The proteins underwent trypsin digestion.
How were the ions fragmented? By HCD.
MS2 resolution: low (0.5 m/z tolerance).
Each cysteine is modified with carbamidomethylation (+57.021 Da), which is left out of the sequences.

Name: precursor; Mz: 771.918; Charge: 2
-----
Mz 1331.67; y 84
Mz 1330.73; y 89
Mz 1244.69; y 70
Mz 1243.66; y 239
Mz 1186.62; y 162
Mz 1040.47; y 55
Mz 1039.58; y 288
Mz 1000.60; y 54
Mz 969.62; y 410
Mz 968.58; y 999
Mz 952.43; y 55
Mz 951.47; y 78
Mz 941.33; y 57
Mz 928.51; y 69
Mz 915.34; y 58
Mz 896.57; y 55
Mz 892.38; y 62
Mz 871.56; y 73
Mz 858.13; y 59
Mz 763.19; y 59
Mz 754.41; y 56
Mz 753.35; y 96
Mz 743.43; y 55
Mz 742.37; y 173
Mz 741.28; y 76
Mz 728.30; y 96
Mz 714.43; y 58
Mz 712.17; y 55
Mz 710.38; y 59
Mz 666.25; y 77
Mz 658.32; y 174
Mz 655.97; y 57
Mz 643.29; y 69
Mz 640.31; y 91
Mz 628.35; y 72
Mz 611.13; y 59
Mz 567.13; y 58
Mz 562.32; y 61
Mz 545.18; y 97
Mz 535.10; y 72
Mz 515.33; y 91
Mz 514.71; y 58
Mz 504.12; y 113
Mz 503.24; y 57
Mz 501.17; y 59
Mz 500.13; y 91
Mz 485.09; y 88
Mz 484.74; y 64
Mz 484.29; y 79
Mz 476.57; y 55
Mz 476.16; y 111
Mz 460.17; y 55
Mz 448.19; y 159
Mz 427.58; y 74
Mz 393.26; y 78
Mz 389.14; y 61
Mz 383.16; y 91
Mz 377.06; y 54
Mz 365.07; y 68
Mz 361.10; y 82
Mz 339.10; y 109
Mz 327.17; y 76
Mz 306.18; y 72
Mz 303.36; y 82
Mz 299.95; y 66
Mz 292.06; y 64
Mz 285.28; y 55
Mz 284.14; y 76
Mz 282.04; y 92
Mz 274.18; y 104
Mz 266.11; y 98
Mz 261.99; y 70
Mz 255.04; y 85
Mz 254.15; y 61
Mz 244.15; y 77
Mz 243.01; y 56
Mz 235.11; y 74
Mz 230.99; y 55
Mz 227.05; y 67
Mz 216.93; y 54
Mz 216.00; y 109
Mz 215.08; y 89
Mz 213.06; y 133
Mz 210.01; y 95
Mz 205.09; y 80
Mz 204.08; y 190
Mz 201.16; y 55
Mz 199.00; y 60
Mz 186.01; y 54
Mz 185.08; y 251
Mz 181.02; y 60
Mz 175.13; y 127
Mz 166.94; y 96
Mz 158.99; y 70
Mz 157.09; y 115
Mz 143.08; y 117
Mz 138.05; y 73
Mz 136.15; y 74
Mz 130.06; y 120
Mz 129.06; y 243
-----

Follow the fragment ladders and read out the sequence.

The precursor ion (m/z 771.918, charge 2+) has a neutral mass of 1541.821 Da.

y series, reading in from the C-terminus, initial value water plus a proton (19.018):
y1 175.13: +156.11 = R
y2 274.18: +99.05 = V
y4 515.33: +241.15 = a gap consistent with K/Q + L/I
y5 643.29: +127.96 = K/Q
y6 742.37: +99.08 = V
y7 871.56: +129.19 = E
y8 968.58: +97.02 = P
y9 1039.58: +71.00 = A
y10 1186.62: +147.04 = F
y11 1243.66: +57.04 = G
y12 1330.73: +87.07 = S
Last y -> MH+ (whole peptide): 212.10 = a gap consistent with D + P, or L/I + V

From the N-terminus, the b series, with one proton (1.007) as its origin:
b2 213.06: +212.05 = a gap consistent with D + P, or L/I + V
b ion 504.12: +291.06 = a gap consistent with C(+57.02) + M, or K/Q + Y

These steps get as far as [gap 212.05]SGFAPEV(K/Q)[gap 241.15]VR, leaving the gaps open.

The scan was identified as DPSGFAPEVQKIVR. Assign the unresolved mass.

212.05 = DP (calculated 212.080)
241.15 = KI (calculated 241.179)
Its calculated mass is 1541.820 Da, and the precursor gives 1541.821.

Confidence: almost certain, 99%
Annotation: y1 175.13; y2 274.18; y4 515.33; y5 643.29; y6 742.37; y7 871.56; y8 968.58; y8^2 484.74; y9 1039.58; y10 1186.62; y11 1243.66; y12 1330.73; y13^2 714.43; b2 213.06; b5 504.12; y1-H2O 157.09; y8-NH3 951.47; b3-H2O 282.04; b4-H2O 339.10; a2 185.08; a5 476.16; y6+i 743.43; y8-NH3+i 952.43; y8+i 969.62; y9+i 1040.47; y11+i 1244.69; y12+i 1331.67